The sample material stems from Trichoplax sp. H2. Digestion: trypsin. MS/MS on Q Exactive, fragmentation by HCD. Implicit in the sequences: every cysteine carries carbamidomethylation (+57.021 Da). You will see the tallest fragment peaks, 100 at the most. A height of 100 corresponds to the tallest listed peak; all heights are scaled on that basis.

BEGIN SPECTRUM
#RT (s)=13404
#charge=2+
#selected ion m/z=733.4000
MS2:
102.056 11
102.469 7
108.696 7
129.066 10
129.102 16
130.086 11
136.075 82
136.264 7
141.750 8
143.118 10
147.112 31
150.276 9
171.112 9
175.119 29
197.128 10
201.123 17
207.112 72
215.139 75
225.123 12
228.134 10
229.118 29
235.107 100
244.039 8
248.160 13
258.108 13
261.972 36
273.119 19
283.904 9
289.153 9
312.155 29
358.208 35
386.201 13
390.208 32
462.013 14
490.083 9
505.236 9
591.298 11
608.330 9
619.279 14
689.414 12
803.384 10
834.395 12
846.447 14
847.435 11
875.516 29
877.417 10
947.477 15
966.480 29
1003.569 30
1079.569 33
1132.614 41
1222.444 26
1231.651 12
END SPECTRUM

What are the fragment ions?
147.112: y(1) | 248.160: y(2) | 689.414: y(6) | 875.516: y(8) | 1003.569: y(9) | 1132.614: y(10) | 235.107: b(2) | 129.102: y(1)-18 | 130.086: y(1)-17 | 207.112: a(2) | 102.056: imm. E | 136.075: imm. Y

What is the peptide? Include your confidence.
YAVEQSVQSLLTK
Match probability: 0.99
Could also be: none in contention

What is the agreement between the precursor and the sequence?
The error is +2.1 ppm relative to the theoretical m/z of 733.3985.

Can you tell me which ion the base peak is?
The peak at m/z 235.107 comes from b(2), that is, the first 2 residues (YA), charge 1+.

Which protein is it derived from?
RRM domain-containing protein (TRIADDRAFT_64128, B3S3J8, Trichoplax adhaerens), residues 128 to 140.